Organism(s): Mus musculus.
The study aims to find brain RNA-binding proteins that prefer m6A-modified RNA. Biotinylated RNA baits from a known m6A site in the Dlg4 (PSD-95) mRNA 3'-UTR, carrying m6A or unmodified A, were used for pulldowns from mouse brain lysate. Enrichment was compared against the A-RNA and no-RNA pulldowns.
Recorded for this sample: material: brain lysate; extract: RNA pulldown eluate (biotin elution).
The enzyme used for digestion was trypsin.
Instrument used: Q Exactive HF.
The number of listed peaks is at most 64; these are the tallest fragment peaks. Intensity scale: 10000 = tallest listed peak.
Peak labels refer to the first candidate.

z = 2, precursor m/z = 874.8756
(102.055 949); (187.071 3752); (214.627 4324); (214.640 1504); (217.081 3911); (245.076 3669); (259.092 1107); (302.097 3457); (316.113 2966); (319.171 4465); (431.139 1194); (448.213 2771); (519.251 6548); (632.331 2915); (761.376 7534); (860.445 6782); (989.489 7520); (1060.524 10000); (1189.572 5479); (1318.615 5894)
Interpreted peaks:
- y3 +SGR, 319.171
- y4 +E, 448.213
- y5 +A, 519.251
- y6 +L, 632.331
- y7 +E, 761.376
- y8 +V, 860.445
- y9 +E, 989.489
- y10 +A, 1060.524
- y11 +E, 1189.572
- y12 +E, 1318.615
- b2 +DE, 245.076
- b3 +G, 302.097
- b4 +E, 431.139
- a2, 217.081
- internal-EG, 187.071
- internal-EE, 259.092
- internal-EGE, 316.113
- immonium E, 102.055
Peptide call: DEGEEEAEVELAESGR (0.99)
Elemental formula: C69H109N19O34 | Mass error: -1.0 ppm | Cleavages seen: 12 of 15 | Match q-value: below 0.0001 | Source protein: Myosin-14 (Myh14, Q6URW6) | Residues: 68-83 | Organism: Mus musculus | Precursor neutral mass: 1747.737 Da